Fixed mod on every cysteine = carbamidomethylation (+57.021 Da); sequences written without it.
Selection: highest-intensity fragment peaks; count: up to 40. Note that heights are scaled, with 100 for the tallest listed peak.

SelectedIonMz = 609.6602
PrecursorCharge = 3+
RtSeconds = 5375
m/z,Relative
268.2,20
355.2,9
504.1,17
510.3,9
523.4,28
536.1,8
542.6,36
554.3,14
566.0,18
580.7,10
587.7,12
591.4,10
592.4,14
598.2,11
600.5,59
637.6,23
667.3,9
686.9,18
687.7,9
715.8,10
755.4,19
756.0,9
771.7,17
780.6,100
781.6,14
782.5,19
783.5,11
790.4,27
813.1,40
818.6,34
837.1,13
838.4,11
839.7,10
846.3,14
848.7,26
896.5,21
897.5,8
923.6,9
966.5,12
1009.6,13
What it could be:
- MADHVIDNLGDK(+8.01)LELK(+8.01) (99%)
Elemental formula: C66[13C]12H131N17[15N]4O26S | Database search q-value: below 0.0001 | Order not fixed by the main ion series: D3-H4, G10-D11, L13-E14
Annotated peaks: 268.2 -> y2, 510.3 -> y4, 818.6 -> y7, 523.4 -> y9(2+), 637.6 -> y11(2+), 686.9 -> y12(2+), 813.1 -> y14(2+), 542.6 -> y14(3+), 848.7 -> y15(2+), 554.3 -> b5, 667.3 -> b6, 782.5 -> b7, 896.5 -> b8, 1009.6 -> b9, 591.4 -> b11(2+), 780.6 -> b14(2+), 837.1 -> b15(2+), 839.7 -> y15-H2O(2+), 771.7 -> b14-H2O(2+), 783.5 -> b7 iso1, 897.5 -> b8 iso1

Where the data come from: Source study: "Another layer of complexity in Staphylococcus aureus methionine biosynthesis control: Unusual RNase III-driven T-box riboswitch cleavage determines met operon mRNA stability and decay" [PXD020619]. In terms of species, the sample is from Staphylococcus aureus subsp. aureus str. Newman. The proteins underwent trypsin digestion. Fragment ions were generated by CID. MS2 resolution: low (0.5 m/z tolerance).